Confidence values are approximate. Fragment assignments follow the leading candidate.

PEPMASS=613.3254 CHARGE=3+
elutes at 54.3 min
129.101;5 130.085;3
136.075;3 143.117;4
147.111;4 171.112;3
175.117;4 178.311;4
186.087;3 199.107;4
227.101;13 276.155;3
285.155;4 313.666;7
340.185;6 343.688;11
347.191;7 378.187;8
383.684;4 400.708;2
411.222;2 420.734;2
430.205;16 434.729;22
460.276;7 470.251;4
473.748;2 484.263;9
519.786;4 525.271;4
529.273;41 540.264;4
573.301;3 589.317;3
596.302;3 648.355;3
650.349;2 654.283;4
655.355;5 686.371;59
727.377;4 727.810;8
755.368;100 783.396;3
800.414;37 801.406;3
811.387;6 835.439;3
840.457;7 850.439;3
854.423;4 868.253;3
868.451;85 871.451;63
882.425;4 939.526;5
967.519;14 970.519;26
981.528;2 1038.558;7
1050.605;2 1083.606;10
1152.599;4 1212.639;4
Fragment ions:
147.111 → y1 +K
276.155 → y2 +E
347.191 → y3 +A
460.276 → y4 +L
589.317 → y5 +E
686.371 → y6 +P
343.688 → y6²⁺
800.414 → y7 +N
400.708 → y7²⁺
871.451 → y8 +A
970.519 → y9 +V
1083.606 → y10 +L
1212.639 → y11 +E
655.355 → y12²⁺ +P
430.205 → b4
529.273 → b5 +V
313.666 → b6²⁺ +P
755.368 → b7 +E
378.187 → b7²⁺
868.451 → b8 +L
434.729 → b8²⁺
967.519 → b9 +V
484.263 → b9²⁺
1038.558 → b10 +A
519.786 → b10²⁺
1152.599 → b11 +N
129.101 → y1-H2O
130.085 → y1-NH3
783.396 → y7-NH3
854.423 → y8-NH3
850.439 → b8-H2O
727.377 → a7
840.457 → a8
939.526 → a9
143.117 → internal VA-CO
171.112 → internal VA
186.087 → internal AN
199.107 → internal PE-CO
227.101 → internal PE
285.155 → internal VAN
340.185 → internal PEL
411.222 → internal PELA
540.264 → internal PELAE
Top candidate: RTGDVPELVANPELAEK (secure)
Monoisotopic mass: 1836.9581 Da; Precursor error: -2.0 ppm; Intensity explained: 90%; Cleavages seen: 13 of 16; Precursor neutral mass: 1836.954 Da; Order taken from the database: R1-D4

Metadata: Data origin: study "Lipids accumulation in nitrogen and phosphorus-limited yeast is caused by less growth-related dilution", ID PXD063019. Organisms in this study: Yarrowia lipolytica and Rhodotorula toruloides. Sample details: strain: IFO0880; material: cells; method: label-free data-dependent acquisition, Orbitrap Fusion Lumos. The protease here was trypsin. Fragmentation technique: HCD.